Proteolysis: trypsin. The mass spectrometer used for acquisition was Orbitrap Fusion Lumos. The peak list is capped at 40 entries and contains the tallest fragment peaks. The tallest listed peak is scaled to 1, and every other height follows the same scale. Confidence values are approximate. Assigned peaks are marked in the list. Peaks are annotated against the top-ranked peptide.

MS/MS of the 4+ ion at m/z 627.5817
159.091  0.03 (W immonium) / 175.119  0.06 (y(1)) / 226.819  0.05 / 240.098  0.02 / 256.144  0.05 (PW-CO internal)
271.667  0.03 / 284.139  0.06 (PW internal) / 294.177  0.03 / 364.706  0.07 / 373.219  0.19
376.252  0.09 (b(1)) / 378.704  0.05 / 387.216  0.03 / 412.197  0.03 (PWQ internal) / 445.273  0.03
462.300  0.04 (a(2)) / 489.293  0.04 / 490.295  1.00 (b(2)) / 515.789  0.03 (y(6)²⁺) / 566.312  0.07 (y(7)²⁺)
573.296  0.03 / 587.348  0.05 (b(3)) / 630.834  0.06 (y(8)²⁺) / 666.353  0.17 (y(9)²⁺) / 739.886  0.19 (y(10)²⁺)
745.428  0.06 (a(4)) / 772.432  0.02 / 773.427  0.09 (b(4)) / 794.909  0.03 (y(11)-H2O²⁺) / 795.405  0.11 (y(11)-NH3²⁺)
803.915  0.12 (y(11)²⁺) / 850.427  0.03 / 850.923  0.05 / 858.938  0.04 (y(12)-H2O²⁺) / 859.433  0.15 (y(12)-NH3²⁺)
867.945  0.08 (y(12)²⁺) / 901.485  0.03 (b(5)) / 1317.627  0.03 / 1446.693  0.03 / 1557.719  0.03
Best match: [TMTpro]-ANPWQQFAETHNK[TMTpro]GDR
Conf.: 99%
Alternative assignments: nothing close
Elemental formula: C98[13C]14H169N29[15N]4O32; Theoretical neutral mass: 2506.2962 Da; Precursor mass error: +0.6 ppm; Share of listed intensity explained: 78%